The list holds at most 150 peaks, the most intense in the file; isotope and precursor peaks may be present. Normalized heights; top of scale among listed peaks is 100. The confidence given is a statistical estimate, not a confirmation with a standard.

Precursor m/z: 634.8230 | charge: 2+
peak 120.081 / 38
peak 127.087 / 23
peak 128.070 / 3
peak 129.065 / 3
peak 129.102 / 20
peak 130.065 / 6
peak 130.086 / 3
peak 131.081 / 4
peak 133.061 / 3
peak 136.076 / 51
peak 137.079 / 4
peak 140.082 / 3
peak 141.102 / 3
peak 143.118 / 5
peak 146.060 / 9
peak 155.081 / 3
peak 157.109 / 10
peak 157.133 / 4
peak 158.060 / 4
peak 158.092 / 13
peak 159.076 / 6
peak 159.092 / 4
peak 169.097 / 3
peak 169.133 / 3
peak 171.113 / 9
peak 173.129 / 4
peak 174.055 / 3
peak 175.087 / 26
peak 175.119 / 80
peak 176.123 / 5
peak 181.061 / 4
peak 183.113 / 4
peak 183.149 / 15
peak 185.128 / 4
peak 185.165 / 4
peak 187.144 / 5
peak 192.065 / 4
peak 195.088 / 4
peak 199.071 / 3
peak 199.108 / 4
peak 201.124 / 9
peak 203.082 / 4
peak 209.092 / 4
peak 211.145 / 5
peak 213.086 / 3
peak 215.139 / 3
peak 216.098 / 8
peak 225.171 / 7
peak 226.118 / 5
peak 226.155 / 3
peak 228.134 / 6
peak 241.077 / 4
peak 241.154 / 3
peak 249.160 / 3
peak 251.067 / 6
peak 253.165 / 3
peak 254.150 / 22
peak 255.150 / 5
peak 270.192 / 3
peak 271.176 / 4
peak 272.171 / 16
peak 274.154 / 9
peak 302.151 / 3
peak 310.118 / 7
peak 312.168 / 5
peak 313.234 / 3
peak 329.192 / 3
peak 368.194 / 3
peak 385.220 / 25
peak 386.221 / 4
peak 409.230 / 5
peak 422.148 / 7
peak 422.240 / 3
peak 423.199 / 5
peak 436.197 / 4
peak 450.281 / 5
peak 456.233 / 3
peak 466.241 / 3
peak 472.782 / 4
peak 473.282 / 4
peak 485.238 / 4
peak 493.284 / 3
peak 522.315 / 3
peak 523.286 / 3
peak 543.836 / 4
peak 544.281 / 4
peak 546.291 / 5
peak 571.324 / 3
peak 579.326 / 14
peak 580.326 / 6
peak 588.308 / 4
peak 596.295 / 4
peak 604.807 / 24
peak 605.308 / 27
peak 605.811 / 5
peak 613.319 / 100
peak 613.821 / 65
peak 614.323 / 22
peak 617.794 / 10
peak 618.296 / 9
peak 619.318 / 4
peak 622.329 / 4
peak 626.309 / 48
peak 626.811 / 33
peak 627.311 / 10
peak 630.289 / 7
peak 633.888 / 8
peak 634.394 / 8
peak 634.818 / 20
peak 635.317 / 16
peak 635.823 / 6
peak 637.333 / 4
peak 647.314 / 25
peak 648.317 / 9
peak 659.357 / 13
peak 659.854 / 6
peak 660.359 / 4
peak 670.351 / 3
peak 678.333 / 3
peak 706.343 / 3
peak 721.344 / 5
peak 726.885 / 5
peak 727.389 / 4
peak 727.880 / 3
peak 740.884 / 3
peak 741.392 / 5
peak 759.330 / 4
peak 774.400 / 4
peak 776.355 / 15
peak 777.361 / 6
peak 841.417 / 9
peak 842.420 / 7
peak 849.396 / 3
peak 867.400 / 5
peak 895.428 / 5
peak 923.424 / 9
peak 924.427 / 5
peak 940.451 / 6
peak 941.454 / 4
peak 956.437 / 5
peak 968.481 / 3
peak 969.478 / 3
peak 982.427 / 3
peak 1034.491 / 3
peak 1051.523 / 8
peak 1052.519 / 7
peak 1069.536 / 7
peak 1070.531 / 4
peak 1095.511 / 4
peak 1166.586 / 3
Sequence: RLDFDEFK(carb)R
Confidence in the match: 0.90
Mods: carbamylation on K8
Chemical formula: C56H85N17O17
Theoretical neutral mass: 1267.6309 Da
Precursor error: +0.4 ppm
Intensity explained: 34%
Backbone bonds with an ion: 6 of 8
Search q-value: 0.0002
Precursor neutral mass: 1267.631 Da
Fragment ions:
| m/z | ion |
|---|---|
| 120.08 | imm F |
| 157.11 | y1-18 |
| 158.09 | y1-17 |
| 175.12 | y1 |
| 176.12 | y1 13C |
| 253.17 | b2-17 |
| 270.19 | b2 |
| 329.19 | y2-17 |
| 368.19 | b3-17 |
| 385.22 | b3 |
| 386.22 | b3 13C |
| 493.28 | y3 |
| 605.31 | y4-17 |
| 619.32 | a5 |
| 622.33 | y4 |
| 626.31 | precursor-17^2+ |
| 626.81 | precursor-17^2+ 13C |
| 627.31 | precursor-17^2+ 13C2 |
| 630.29 | b5-17 |
| 634.82 | precursor^2+ |
| 635.32 | precursor^2+ 13C |
| 635.82 | precursor^2+ 13C2 |
| 647.31 | b5 |
| 648.32 | b5 13C |
| 759.33 | b6-17 |
| 776.36 | b6 |
| 777.36 | b6 13C |
| 867.40 | y6-17 |
| 895.43 | a7 |
| 923.42 | b7 |
| 924.43 | b7 13C |
| 982.43 | y7-17 |
| 1095.51 | y8-17 |

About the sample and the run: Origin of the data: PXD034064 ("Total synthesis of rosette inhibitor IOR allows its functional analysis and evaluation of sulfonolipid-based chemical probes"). Photoaffinity probe (7.5 µM) labelling with UV crosslinking, then click chemistry to biotin-TAMRA. Streptavidin enrichment with on-bead trypsin/Lys-C digestion, or in-gel digestion. Nano-LC on a 50 cm C18 column, DDA on Q Exactive Plus/HF. The enzyme used for digestion was trypsin.